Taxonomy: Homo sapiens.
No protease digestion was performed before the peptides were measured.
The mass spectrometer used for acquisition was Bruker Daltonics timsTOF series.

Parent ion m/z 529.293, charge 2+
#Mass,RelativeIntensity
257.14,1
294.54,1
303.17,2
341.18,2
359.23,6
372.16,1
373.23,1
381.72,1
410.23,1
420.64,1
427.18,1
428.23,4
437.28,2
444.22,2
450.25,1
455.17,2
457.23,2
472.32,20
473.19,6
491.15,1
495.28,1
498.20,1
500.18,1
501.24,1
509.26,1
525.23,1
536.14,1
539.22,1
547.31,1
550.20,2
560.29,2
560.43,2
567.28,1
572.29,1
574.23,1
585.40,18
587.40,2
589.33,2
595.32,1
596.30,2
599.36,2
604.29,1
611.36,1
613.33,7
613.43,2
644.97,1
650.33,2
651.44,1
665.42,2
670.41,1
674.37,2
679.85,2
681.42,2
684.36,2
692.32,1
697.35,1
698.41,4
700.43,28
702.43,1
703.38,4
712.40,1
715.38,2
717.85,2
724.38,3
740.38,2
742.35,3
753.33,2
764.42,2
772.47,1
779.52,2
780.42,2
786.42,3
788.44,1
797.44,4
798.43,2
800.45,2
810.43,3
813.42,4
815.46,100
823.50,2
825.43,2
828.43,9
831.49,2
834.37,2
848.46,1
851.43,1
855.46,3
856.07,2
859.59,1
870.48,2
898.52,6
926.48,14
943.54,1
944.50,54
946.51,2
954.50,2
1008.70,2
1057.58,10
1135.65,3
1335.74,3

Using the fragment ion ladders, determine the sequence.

Given a precursor m/z of 529.293 and a charge of 2+, the neutral mass equals 1056.571 Da.

With water plus a proton (19.018) as the starting point, the y ladder from the C-terminus reads:
y ion 359.23: +340.21 = residues not identified by this step
y ion 472.32: +113.09 = L/I
y ion 585.40: +113.08 = L/I
y ion 700.43: +115.03 = D
y ion 815.46: +115.03 = D
y ion 944.50: +129.04 = E
Mass difference, last y ion to MH+: 113.08 = L/I

b-ion series, N-terminus onward, starting at 1.007 (a proton):
b ion 473.19: +472.18 = residues not identified by this step
b ion 855.46: +382.27 = residues not identified by this step
b ion 926.48: +71.02 = A
Remaining mass between the last b ion and MH+ - H2O: 113.09 = L/I

From b 855.46, y 359.23 and the neutral mass: 156.10 = R

The spectrum is assigned to LEDDLLRAL, calculated mass 1056.582 Da. Telling L from I takes more than these masses.

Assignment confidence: 99%
Assignments:
m/z 359.23: y3
m/z 428.23: b7++
m/z 455.17: b4-H2O
m/z 457.23: internal-DDLL
m/z 472.32: y4
m/z 473.19: b4
m/z 585.40: y5
m/z 700.43: y6
m/z 797.44: y7-H2O
m/z 798.43: y7-NH3
m/z 815.46: y7
m/z 855.46: b7
m/z 926.48: b8
m/z 944.50: y8
m/z 1057.58: prec